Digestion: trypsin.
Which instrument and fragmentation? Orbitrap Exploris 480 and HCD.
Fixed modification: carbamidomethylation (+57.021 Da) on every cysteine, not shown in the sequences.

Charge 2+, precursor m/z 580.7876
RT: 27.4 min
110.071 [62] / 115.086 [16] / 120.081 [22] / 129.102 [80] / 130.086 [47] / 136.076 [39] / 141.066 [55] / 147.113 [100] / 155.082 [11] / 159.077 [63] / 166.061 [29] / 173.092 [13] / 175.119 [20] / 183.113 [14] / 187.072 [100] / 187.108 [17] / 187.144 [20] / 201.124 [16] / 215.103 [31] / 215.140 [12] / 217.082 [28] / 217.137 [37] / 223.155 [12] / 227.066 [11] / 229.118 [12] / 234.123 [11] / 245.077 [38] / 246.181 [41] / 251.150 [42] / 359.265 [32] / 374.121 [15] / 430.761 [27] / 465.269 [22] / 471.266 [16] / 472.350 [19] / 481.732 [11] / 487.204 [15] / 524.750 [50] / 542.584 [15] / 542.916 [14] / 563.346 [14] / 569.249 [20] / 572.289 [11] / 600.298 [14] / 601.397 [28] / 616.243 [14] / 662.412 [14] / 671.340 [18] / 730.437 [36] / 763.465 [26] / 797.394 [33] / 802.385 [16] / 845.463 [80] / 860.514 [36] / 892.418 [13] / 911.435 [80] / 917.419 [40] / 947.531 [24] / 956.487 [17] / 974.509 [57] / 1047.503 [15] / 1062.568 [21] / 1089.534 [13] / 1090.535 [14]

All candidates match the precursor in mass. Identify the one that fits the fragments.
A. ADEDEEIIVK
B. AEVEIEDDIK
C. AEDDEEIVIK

It's A: ADEDEEIIVK.

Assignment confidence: 0.99
Peaks accounted for: y1-H2O 129.102, y1-NH3 130.086, y1 147.113, a2 159.077, b2 187.072, y2 246.181, y3 359.265, internal EDE 374.121, y4 472.350, internal DEEI 487.204, y5 601.397, y6 730.437, y7 845.463, y8-H2O 956.487, y8 974.509, y9 1089.534, y9 M+1 1090.535